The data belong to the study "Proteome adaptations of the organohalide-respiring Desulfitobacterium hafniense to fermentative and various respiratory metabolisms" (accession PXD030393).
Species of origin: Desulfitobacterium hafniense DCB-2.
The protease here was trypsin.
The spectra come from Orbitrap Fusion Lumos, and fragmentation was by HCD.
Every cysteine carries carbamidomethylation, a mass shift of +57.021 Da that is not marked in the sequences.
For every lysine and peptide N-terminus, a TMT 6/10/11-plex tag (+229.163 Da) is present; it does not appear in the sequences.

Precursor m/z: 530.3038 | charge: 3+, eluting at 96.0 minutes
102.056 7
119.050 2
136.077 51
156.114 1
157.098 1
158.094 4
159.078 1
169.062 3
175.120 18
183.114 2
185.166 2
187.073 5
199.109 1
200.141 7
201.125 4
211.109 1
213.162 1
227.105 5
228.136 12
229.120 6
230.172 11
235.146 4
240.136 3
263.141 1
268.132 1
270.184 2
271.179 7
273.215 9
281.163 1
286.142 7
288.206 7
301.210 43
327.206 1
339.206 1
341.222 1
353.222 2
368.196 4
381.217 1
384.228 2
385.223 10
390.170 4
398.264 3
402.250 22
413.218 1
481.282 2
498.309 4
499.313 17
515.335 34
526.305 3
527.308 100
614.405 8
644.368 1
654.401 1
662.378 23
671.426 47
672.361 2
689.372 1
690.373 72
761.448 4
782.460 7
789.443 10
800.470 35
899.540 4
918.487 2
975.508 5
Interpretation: APEYVEGVINLR - firm, 99%
Mods: only the fixed ones; Calculated mass: 1587.8823 Da; Bond coverage: 11 of 11; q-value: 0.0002; Species: Desulfitobacterium hafniense; Measured neutral mass: 1587.890 Da; Stretches of unproven order: none
Marked peaks: imm E = 102.056 | imm Y = 136.077 | int GV = 157.098 | y1-NH3 = 158.094 | int EG-CO = 159.078 | int EG-H2O = 169.062 | y1 = 175.120 | int VI-CO = 185.166 | int EG = 187.073 | int PE-CO = 199.109 | int IN-CO = 200.141 | int VE-CO = 201.125 | int VE-H2O = 211.109 | int VI = 213.162 | int PE = 227.105 | int IN = 228.136 | int VE = 229.120 | cleaved tag = 230.172 | int YV-CO = 235.146 | int YV = 263.141 | int VEG-H2O = 268.132 | int GVI = 270.184 | y2-NH3 = 271.179 | a1 = 273.215 | int VEG = 286.142 | y2 = 288.206 | b1 = 301.210 | int VIN = 327.206 | int INL = 341.222 | int GVIN = 384.228 | y3-NH3 = 385.223 | int PEY = 390.170 | b2 = 398.264 | y3 = 402.250 | y4-NH3 = 498.309 | a3 = 499.313 | y4 = 515.335 | b3 = 527.308 | y5 = 614.405 | y6-NH3 = 654.401 | a4 = 662.378 | y6 = 671.426 | b4-H2O = 672.361 | b4 = 690.373 | a5 = 761.448 | y7-H2O = 782.460 | b5 = 789.443 | y7 = 800.470 | y8 = 899.540 | b6 = 918.487 | b7 = 975.508